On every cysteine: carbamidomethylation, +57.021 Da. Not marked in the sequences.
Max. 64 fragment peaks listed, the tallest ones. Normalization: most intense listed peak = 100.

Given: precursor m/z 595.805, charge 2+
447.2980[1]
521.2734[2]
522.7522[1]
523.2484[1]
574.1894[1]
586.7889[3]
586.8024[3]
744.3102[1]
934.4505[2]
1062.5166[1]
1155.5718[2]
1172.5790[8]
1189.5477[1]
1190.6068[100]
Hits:
- KQEDQDKATK | probable, 90%
Modified residues: none
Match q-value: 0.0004
Source protein: Internal (Core) protein (A0A6M4B765)
Location: 363-372
Observed mass: 1189.595 Da
Labelled peaks: {"447.2980": "y4", "522.7522": "b9++", "523.2484": "y9-NH3++", "586.8024": "parent-H2O++", "744.3102": "b6", "934.4505": "y8", "1062.5166": "y9", "1190.6068": "parent"}

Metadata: The digest was prepared with trypsin. Spectra from timsTOF HT.